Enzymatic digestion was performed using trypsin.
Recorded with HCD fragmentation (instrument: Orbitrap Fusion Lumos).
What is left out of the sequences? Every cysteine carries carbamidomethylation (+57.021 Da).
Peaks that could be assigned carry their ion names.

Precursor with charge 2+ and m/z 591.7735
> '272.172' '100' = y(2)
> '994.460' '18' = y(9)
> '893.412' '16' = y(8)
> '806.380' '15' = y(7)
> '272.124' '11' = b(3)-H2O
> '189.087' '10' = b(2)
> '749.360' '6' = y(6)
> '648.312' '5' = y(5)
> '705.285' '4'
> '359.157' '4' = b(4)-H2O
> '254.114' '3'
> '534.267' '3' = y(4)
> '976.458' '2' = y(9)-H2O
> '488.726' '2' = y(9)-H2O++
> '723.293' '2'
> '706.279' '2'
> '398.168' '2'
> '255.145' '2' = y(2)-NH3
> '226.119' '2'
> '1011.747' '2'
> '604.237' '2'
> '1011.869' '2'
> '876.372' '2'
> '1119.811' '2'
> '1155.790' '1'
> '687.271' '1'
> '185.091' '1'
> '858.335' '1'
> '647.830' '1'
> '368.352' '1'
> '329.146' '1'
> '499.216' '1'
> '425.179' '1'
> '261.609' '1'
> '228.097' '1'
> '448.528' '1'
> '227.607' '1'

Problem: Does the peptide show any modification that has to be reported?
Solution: No modification to report.

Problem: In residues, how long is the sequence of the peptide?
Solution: It has 11 residues.

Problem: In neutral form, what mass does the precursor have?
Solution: 1181.532 Da, obtained as 2 × (m/z − 1.00728).

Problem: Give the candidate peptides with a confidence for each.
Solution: STTSGTNFDPR
Confidence: 99%
Other candidates: n/a

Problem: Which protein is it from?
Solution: Mmc1 C-terminal domain-containing protein (CTHT_0065250, G0SG69, Chaetomium thermophilum), residues 83 to 93.

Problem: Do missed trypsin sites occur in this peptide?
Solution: There are none.